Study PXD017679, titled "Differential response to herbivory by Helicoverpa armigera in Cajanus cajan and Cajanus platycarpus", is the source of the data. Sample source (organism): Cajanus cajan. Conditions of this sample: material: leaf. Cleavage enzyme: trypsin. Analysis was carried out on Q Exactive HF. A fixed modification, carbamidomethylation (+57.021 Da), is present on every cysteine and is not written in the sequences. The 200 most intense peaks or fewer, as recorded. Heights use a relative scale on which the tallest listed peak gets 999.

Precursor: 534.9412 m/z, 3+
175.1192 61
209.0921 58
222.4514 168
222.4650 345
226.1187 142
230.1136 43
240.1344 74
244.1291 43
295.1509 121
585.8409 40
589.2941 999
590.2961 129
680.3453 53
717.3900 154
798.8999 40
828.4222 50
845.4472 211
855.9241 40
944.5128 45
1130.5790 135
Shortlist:
  DKTQGEVQKPSTER: almost certain, 99%
Modified residues: none | Molecular formula: C65H111N21O26 | Calculated mass: 1601.8009 Da | Error: +0.5 ppm | Matched intensity: 74% | From protein: Elongation factor Ts, mitochondrial (EFTS, A0A151TIT2) | Organism: Cajanus cajan
Assigned peaks: 175.1192: y1 | 589.2941: y5 | 295.1509: y5²⁺ | 717.3900: y6 | 845.4472: y7 | 944.5128: y8 | 1130.5790: y10 | 680.3453: y12²⁺ | 244.1291: b2 | 828.4222: y7-NH3 | 226.1187: b2-H2O | 230.1136: internal TQ | 590.2961: y5+i